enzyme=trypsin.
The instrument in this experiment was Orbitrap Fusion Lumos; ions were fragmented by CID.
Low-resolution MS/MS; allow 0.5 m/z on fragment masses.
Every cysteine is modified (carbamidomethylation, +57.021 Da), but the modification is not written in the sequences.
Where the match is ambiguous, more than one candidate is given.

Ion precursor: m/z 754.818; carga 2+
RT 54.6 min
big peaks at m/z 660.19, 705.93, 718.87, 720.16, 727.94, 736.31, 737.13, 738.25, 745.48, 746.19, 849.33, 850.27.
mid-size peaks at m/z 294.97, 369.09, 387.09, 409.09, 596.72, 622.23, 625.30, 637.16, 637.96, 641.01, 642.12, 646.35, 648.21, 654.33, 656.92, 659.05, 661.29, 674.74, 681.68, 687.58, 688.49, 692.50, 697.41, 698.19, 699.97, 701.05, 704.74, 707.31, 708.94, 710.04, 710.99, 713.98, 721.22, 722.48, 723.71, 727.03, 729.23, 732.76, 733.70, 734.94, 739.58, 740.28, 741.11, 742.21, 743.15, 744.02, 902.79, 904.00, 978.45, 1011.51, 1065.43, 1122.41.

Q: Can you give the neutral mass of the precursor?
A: The neutral mass is 1507.621 Da, from (m/z − 1.00728) × 2.

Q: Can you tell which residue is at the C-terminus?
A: It is arginine (R).

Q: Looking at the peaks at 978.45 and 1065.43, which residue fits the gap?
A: Observed difference: 86.98. Matching residue: serine (S). Residue mass: 87.03.

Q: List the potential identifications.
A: {"CPEGSEPDLDAYR": "99%"}

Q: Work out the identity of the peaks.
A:
369.09,b(3)-H2O
387.09,b(3)
409.09,y(3)
637.16,y(5)
642.12,b(6)-H2O
660.19,b(6)
661.29,b(6) isotope
674.74,y(12)++
745.48,p-H2O++
849.33,y(7)
850.27,y(7) isotope
978.45,y(8)
1065.43,y(9)
1122.41,y(10)

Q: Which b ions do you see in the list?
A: b3 and b6.

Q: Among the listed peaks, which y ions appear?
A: y3, y5, y7, y8, y9, y10 and y12.

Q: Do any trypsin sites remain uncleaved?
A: There are none.

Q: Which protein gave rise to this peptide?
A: Uncharacterized protein (PMACD_LOCUS7006, A0A821S3K4, Pieris macdunnoughi), residues 135 to 147.